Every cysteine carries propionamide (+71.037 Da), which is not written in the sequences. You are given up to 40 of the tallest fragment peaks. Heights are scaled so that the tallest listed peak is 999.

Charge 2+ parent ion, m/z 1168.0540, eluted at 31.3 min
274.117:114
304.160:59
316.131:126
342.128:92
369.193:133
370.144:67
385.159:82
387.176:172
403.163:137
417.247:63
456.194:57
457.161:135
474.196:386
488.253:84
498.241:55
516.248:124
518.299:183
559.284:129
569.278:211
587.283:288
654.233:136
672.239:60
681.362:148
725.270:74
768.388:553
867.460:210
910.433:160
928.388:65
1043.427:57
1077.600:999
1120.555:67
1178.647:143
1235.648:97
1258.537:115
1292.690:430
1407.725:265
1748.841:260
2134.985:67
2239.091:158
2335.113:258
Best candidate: ISWEAPEDDGGTPIVSYTLER (high)
Mods: none; Chemical formula: C103H155N25O37; Theoretical neutral mass: 2334.1016 Da; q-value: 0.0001; Taxon: Dicentrarchus labrax; Neutral mass: 2334.093 Da
Peak labels:
304.160 y2
417.247 y3
518.299 y4
681.362 y5
768.388 y6
867.460 y7
1077.600 y9
1178.647 y10
1235.648 y11
1292.690 y12
1407.725 y13
1748.841 y16
910.433 y17^2
2134.985 y19
516.248 b4
587.283 b5
928.388 b8
1043.427 b9
1258.537 b12
369.193 b3-H2O
498.241 b4-H2O
569.278 b5-H2O
488.253 a4
2335.113 precursor
274.117 internal-SW
316.131 internal-WE
403.163 internal-SWE
457.161 internal-PEDD

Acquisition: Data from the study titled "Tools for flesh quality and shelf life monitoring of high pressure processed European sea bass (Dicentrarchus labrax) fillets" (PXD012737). The sample derives from Dicentrarchus labrax. Experimental condition: run type: pooled QC. Protein cleavage by trypsin. MS/MS acquired on TripleTOF 5600.